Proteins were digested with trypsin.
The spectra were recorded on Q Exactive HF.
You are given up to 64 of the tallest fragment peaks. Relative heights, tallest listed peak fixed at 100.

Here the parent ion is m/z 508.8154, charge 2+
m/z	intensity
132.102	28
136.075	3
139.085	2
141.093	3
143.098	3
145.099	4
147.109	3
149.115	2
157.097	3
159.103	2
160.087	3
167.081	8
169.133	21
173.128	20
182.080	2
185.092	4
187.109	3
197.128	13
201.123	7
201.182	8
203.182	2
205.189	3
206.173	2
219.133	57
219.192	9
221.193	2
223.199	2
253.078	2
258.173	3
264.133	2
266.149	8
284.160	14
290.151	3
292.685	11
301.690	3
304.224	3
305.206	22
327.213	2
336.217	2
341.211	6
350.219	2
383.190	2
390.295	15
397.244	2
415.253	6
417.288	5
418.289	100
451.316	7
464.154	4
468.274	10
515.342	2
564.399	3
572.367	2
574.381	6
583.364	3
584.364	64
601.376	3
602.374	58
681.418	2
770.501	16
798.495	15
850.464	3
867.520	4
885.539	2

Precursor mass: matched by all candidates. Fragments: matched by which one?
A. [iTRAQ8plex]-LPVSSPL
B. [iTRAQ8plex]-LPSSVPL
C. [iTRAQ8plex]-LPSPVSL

Pick C, [iTRAQ8plex]-LPSPVSL. The number of matched b and y ions is 4 for A, 6 for B and 8 for C.

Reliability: probable
Peak identities: 132.102 = y1 | 219.133 = y2 | 415.253 = y4 | 418.289 = b1 | 515.342 = b2 | 602.374 = b3 | 798.495 = b5 | 885.539 = b6 | 201.123 = y2-18 | 397.244 = y4-18 | 584.364 = b3-18 | 681.418 = b4-18 | 867.520 = b6-18 | 390.295 = a1 | 574.381 = a3 | 770.501 = a5 | 157.097 = internal PS-28 | 167.081 = internal PS-18 | 169.133 = internal PV-28 | 185.092 = internal PS | 197.128 = internal PV | 266.149 = internal SPV-18 | 284.160 = internal SPV